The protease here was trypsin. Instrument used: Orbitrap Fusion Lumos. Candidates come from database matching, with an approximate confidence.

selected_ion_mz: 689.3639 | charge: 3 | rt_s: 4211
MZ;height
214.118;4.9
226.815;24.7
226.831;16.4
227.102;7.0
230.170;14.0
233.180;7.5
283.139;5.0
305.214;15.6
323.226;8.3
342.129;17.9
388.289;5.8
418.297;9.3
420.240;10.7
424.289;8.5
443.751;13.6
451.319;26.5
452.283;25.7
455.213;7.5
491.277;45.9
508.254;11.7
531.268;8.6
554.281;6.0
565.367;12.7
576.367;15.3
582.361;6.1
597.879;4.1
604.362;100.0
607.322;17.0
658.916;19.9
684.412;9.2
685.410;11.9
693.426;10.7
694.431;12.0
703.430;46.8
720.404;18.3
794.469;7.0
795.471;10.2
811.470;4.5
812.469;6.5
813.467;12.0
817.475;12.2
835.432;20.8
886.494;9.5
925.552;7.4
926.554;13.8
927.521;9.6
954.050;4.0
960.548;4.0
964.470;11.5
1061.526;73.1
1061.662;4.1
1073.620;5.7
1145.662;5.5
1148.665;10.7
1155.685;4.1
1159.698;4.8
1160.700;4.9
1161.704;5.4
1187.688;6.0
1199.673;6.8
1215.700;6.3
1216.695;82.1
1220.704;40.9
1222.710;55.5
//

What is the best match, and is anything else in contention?
[TMTpro]-DAIVNSTPEDIVMTTR
Estimated probability: 0.99

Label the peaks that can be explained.
* 508.254 = y4
* 607.322 = y5
* 720.404 = y6
* 835.432 = y7
* 964.470 = y8
* 1061.526 = y9
* 531.268 = y9^2
* 420.240 = b1
* 491.277 = b2
* 604.362 = b3
* 703.430 = b4
* 817.475 = b5
* 886.494 = b6-18
* 576.367 = a3
* 342.129 = int. PED
* 455.213 = int. PEDI
* 554.281 = int. PEDIV
* 305.214 = whole tag

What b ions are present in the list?
b1, b2, b3, b4 and b5.

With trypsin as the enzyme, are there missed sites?
No, none.